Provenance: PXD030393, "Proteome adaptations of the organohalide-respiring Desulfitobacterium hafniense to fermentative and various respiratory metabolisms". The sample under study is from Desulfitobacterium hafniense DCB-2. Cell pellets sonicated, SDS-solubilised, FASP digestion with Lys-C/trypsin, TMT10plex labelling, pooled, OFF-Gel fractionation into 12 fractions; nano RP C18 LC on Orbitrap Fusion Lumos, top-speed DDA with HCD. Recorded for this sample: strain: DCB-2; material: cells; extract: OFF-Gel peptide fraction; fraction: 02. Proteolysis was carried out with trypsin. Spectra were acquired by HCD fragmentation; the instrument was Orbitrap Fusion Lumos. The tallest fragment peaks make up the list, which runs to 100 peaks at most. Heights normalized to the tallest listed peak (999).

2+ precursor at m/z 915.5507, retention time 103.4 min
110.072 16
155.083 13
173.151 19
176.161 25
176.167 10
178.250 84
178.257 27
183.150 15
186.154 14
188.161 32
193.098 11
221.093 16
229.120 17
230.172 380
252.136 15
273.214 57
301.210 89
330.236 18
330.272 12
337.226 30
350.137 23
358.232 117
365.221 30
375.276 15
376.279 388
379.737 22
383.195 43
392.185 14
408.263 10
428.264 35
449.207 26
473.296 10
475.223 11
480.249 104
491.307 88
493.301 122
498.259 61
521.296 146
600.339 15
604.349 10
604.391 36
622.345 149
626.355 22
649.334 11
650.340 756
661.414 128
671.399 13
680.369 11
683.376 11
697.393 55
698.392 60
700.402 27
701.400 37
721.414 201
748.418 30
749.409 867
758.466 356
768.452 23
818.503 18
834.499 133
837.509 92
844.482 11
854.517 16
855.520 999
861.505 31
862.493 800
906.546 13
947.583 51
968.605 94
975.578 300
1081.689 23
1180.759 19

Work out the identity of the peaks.
y6 855.520
b5 749.409
b6 862.493
b4 650.340
y1 376.279
tag ion 230.172
y5 758.466
b7 975.578
a5 721.414
a4 622.345
b3 521.296
a6 834.499
y4 661.414
a3 493.301
b2 358.232
internal PPGLD 480.249
y7 968.605
y6-H2O 837.509
b1 301.210
y2 491.307
a1 273.214
a7 947.583
internal PGLD 383.195
y3 604.391
y6(2+) 428.264
internal IPPG 365.221
internal GYEV 449.207
internal GYE 350.137
y8 1081.689
y9 1180.759
a2 330.236
internal EV 229.120
internal GY 221.093
internal PPG 252.136
internal YEV 392.185
prec-H2O(2+) 906.546
internal PG 155.083
internal GY-CO 193.098
b6-H2O 844.482
y2-H2O 473.296

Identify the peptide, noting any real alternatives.
[TMT6plex]-AGYEVIIPPGLDK[TMT6plex]
Confidence in the match: near certain

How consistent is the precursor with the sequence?
Referenced to the computed m/z of 915.5425, the error is +9.0 ppm.

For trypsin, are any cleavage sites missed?
Missed cleavages: none.

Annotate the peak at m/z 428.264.
The identity of the m/z 428.264 peak is y6(2+): the last 6 residues (PPGLDK), charge 2+.

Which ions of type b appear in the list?
b1, b2, b3, b4, b5, b6 and b7.